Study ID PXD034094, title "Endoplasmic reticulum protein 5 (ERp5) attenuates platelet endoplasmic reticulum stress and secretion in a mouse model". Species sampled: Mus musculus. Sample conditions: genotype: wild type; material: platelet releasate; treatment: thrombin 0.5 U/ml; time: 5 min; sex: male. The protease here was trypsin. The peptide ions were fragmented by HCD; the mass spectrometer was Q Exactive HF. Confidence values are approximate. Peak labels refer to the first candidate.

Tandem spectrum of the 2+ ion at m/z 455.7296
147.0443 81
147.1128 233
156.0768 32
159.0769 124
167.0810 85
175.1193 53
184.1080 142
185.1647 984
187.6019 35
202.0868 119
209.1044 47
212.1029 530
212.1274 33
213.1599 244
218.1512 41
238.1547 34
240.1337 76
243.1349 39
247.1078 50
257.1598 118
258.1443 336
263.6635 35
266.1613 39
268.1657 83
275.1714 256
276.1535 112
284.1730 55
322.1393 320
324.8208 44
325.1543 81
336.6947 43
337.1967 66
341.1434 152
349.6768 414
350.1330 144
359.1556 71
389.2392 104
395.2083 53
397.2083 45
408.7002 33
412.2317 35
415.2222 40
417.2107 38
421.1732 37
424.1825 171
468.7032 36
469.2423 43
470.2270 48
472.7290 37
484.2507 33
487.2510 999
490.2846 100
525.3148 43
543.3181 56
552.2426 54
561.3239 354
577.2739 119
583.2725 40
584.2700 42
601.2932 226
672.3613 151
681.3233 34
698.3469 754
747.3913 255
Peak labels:
| m/z | ion |
|---|---|
| 147.1128 | y1 +K |
| 276.1535 | y2 +E |
| 389.2392 | y3 +L |
| 490.2846 | y4 +T |
| 561.3239 | y5 +A |
| 747.3913 | y6 +E(+57.02) |
| 350.1330 | b2 +YE(+57.02) |
| 421.1732 | b3 +A |
| 258.1443 | y2-H2O |
| 543.3181 | y5-H2O |
| 322.1393 | a2 |
| 341.1434 | E(+57.02)AT-H2O internal |
| 359.1556 | E(+57.02)AT internal |
Sequence: YE(+57.02)ATLEK
ID confidence: more likely than not
Runners-up: (+57.02)-YEATLEK (less likely)
Same sequence; the site is what is uncertain.
Taxon: Mus musculus
Observed mass: 909.445 Da